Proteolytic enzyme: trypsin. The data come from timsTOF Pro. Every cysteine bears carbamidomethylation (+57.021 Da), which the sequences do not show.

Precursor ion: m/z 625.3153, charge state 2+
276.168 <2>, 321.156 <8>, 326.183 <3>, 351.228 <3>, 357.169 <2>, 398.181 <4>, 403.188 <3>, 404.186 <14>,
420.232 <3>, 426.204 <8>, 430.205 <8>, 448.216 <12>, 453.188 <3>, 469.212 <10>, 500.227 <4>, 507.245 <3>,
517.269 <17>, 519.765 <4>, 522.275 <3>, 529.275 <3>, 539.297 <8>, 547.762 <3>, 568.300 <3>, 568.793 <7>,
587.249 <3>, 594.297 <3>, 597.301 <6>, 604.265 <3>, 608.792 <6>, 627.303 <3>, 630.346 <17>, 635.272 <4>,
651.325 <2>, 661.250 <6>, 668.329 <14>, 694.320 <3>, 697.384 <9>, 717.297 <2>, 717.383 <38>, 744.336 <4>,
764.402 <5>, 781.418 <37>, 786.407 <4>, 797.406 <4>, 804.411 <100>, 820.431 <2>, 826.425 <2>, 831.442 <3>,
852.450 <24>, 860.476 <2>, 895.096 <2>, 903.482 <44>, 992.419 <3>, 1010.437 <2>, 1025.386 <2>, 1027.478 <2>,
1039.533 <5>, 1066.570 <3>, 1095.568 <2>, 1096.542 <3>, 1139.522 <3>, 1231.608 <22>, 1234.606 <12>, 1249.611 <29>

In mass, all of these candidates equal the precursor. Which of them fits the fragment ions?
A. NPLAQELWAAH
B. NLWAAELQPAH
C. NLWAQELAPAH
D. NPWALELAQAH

The answer is D. Matched ions (b and y): 2 for A, 1 for B, 1 for C and 9 for D.

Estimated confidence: 99%
Identified fragments: 398.181 (b(3)+); 426.204 (y(4)+); 469.212 (b(4)+); 519.765 (y(9)++); 522.275 (y(5)-NH3+); 539.297 (y(5)+); 568.300 (y(10)++); 597.301 (int PWALE); 668.329 (y(6)+); 694.320 (b(6)-NH3+); 764.402 (y(7)-NH3+); 781.418 (y(7)+); 852.450 (y(8)+)